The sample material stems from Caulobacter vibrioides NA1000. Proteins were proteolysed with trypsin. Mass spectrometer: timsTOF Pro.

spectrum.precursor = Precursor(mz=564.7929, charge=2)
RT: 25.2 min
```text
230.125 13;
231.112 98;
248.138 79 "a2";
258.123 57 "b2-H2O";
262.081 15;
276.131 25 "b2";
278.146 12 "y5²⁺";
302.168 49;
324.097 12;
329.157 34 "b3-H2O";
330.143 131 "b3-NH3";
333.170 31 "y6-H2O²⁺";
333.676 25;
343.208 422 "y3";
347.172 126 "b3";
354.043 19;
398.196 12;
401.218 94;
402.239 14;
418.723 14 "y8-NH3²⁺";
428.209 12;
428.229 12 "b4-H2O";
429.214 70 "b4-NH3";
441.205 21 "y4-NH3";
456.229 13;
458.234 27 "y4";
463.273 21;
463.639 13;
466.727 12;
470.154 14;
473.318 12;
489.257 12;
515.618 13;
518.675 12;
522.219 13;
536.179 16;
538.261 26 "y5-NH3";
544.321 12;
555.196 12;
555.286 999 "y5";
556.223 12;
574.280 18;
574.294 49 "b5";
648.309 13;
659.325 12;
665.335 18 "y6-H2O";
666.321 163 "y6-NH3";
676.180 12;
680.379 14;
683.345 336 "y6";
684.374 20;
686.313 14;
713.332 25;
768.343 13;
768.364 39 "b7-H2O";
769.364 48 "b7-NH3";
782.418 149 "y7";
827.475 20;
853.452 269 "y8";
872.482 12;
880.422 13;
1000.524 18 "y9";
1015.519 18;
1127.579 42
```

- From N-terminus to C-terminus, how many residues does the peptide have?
  Length: 10 residues.

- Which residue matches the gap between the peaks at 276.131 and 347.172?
  The interval measures 71.041 and matches alanine (A), residue mass 71.037.

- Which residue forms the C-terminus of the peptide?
  Arginine (R).

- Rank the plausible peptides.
  QFAVQPDPAR
Estimated probability: 0.99

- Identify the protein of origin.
  AcrB-family cation/multidrug efflux pump (CCNA_02809, A0A0H3CBK5), residues 217 to 226.